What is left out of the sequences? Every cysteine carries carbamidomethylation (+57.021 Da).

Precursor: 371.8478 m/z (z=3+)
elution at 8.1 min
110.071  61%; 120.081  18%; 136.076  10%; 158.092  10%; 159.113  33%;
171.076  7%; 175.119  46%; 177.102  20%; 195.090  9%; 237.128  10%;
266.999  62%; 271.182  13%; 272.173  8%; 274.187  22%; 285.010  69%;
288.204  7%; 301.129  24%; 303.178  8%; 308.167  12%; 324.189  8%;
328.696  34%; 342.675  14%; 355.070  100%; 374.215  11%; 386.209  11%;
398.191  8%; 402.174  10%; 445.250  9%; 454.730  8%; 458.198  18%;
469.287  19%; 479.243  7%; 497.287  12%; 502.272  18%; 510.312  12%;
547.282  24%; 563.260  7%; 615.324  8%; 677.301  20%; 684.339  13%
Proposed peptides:
  SVDQHGDSLR, probability 0.75
Annotation: 110.07 [Imm-H], 158.09 [y1-NH3+], 159.11 [a2+], 175.12 [y1+], 288.20 [y2+], 342.68 [y6++], 398.19 [y7-NH3++], 547.28 [y5+], 684.34 [y6+]

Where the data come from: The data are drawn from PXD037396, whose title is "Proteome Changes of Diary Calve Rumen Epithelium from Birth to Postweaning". Species sampled: Bos taurus. The sample: strain: Holstein; material: rumen epithelium. Cleaved with trypsin. Instrument: Q Exactive HF, HCD.